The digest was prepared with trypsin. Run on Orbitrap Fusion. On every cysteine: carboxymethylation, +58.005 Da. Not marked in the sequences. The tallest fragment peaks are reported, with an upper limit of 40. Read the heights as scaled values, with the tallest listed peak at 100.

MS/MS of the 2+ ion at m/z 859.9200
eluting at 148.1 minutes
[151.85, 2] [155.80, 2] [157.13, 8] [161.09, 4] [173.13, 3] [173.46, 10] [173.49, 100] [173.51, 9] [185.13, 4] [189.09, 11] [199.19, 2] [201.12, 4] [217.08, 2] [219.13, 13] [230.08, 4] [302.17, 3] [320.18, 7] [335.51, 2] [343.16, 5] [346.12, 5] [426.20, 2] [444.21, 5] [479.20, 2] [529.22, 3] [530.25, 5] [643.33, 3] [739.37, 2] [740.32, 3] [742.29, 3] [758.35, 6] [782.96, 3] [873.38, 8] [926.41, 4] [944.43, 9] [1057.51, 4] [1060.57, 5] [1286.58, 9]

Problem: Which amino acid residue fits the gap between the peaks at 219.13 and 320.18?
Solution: The residue mass of threonine (T) is 101.05, which matches the gap of 101.05.

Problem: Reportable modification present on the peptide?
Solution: Yes. Present: deamidation on N8.

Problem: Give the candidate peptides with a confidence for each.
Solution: AISEELDN[Deamidated]ALNDITSL (almost certain, 99%)

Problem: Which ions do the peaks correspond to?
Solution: 157.13 a2, 185.13 b2, 201.12 y2-18, 219.13 y2, 302.17 y3-18, 320.18 y3, 343.16 int LND, 346.12 int SEE, 444.21 int NDIT, 530.25 b5, 643.33 b6, 758.35 b7, 873.38 b8, 926.41 b9-18, 944.43 b9, 1057.51 b10, 1286.58 b12

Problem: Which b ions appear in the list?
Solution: b2, b5, b6, b7, b8, b9, b10 and b12.